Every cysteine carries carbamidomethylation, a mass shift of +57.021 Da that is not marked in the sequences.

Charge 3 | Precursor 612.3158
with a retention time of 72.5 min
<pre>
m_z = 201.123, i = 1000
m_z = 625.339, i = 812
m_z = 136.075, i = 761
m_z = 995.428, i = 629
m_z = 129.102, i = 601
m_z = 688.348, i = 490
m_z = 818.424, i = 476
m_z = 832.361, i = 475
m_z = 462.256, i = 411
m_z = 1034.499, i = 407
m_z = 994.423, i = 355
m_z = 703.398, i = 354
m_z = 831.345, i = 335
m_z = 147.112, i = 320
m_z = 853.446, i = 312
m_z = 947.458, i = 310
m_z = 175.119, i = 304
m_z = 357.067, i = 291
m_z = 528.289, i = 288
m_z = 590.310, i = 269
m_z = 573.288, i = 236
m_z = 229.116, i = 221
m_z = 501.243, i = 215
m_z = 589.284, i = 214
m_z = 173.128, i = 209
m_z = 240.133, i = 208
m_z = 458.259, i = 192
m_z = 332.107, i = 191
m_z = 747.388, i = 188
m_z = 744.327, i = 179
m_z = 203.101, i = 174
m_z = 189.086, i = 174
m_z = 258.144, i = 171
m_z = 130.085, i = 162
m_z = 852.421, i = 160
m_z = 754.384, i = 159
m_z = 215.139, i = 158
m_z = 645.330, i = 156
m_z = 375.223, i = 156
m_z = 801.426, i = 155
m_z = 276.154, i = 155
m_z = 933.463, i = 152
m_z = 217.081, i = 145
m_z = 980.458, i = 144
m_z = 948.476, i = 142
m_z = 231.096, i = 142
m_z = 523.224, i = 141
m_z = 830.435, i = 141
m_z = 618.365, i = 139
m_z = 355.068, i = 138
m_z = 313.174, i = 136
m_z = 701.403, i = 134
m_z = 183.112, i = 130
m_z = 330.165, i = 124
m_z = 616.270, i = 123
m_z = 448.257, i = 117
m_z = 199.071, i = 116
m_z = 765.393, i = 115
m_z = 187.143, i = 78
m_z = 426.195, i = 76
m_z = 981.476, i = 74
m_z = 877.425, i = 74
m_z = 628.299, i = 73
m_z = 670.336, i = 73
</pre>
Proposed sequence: TEKTEVLSEDLQSVEK, 0.99
Chemical formula: C77H131N19O32
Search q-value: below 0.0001
Neutral mass: 1833.926 Da
Order taken from the database: T1-E2, K3-E5
Ions assigned:
<pre>
m_z = 201.123, i = 1000, label = ?
m_z = 625.339, i = 812, label = ?
m_z = 136.075, i = 761, label = ?
m_z = 995.428, i = 629, label = ?
m_z = 129.102, i = 601, label = y1-18
m_z = 688.348, i = 490, label = b6
m_z = 818.424, i = 476, label = y7
m_z = 832.361, i = 475, label = ?
m_z = 462.256, i = 411, label = y4
m_z = 1034.499, i = 407, label = y9
m_z = 994.423, i = 355, label = ?
m_z = 703.398, i = 354, label = y6
m_z = 831.345, i = 335, label = ?
m_z = 147.112, i = 320, label = y1
m_z = 853.446, i = 312, label = ?
m_z = 947.458, i = 310, label = y8
m_z = 175.119, i = 304, label = ?
m_z = 357.067, i = 291, label = ?
m_z = 528.289, i = 288, label = ?
m_z = 590.310, i = 269, label = y5
m_z = 573.288, i = 236, label = y5-17
m_z = 229.116, i = 221, label = ?
m_z = 501.243, i = 215, label = ?
m_z = 589.284, i = 214, label = b5
m_z = 173.128, i = 209, label = ?
m_z = 240.133, i = 208, label = ?
m_z = 458.259, i = 192, label = int. KTEV
m_z = 332.107, i = 191, label = int. SED
m_z = 747.388, i = 188, label = ?
m_z = 744.327, i = 179, label = ?
m_z = 203.101, i = 174, label = a2
m_z = 189.086, i = 174, label = ?
m_z = 258.144, i = 171, label = y2-18
m_z = 130.085, i = 162, label = y1-17
m_z = 852.421, i = 160, label = ?
m_z = 754.384, i = 159, label = ?
m_z = 215.139, i = 158, label = ?
m_z = 645.330, i = 156, label = ?
m_z = 375.223, i = 156, label = y3
m_z = 801.426, i = 155, label = b7
m_z = 276.154, i = 155, label = y2
m_z = 933.463, i = 152, label = ?
m_z = 217.081, i = 145, label = ?
m_z = 980.458, i = 144, label = ?
m_z = 948.476, i = 142, label = ?
m_z = 231.096, i = 142, label = b2
m_z = 523.224, i = 141, label = ?
m_z = 830.435, i = 141, label = ?
m_z = 618.365, i = 139, label = ?
m_z = 355.068, i = 138, label = ?
m_z = 313.174, i = 136, label = ?
m_z = 701.403, i = 134, label = ?
m_z = 183.112, i = 130, label = ?
m_z = 330.165, i = 124, label = int. TEV
m_z = 616.270, i = 123, label = ?
m_z = 448.257, i = 117, label = ?
m_z = 199.071, i = 116, label = ?
m_z = 765.393, i = 115, label = ?
m_z = 187.143, i = 78, label = ?
m_z = 426.195, i = 76, label = ?
m_z = 981.476, i = 74, label = ?
m_z = 877.425, i = 74, label = ?
m_z = 628.299, i = 73, label = ?
m_z = 670.336, i = 73, label = b6-18
</pre>
Likely also present: LKDFHNLLVEPPQQR (3+, m/z 612.01): y1 175.119, y4 528.289, y5 625.339, y6 754.384, y7 853.446

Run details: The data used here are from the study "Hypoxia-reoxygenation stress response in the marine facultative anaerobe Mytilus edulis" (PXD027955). The analysed material came from Mytilus edulis. Conditions of this sample: material: digestive gland mitochondria; extract: phosphoprotein enrichment; treatment: normoxic control. Digested with trypsin. Note that the instrument was Q Exactive.